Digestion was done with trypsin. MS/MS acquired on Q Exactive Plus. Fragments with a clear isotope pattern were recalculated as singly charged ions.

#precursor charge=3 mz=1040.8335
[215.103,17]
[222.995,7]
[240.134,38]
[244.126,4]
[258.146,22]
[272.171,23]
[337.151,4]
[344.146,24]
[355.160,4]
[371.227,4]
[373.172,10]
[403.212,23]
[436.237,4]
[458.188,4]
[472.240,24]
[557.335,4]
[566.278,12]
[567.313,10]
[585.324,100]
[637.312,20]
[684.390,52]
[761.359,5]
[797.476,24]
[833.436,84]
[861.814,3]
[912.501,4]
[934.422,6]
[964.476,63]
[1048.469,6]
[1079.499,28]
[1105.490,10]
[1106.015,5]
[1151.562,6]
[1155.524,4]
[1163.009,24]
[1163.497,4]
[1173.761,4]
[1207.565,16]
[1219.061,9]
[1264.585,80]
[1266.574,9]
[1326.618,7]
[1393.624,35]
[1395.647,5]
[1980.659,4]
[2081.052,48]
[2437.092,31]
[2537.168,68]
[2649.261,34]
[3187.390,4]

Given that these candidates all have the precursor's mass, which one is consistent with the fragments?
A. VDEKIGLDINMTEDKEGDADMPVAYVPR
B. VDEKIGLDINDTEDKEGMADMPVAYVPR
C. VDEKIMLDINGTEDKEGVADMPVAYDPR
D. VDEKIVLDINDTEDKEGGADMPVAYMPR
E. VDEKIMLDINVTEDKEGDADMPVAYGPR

Select D (VDEKIVLDINDTEDKEGGADMPVAYMPR).

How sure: 99%
Fragment annotation: [(215.103, "b(2)"), (240.134, "int(EK-18)"), (258.146, "int(EK)"), (272.171, "y(2)"), (344.146, "b(3)"), (355.160, "int(DEK-18)"), (371.227, "int(EKI)"), (373.172, "int(DEK)"), (403.212, "y(3)"), (458.188, "int(DIND)"), (472.240, "b(4)"), (566.278, "y(4)"), (567.313, "b(5)-18"), (585.324, "b(5)"), (637.312, "y(5)"), (684.390, "b(6)"), (761.359, "y(14)^2"), (797.476, "b(7)"), (833.436, "y(7)"), (912.501, "b(8)"), (964.476, "y(8)"), (1048.469, "y(19)^2"), (1079.499, "y(9)"), (1207.565, "y(11)"), (1219.061, "y(22)^2"), (1264.585, "y(12)"), (1393.624, "y(13)"), (2437.092, "y(22)"), (2649.261, "y(24)")]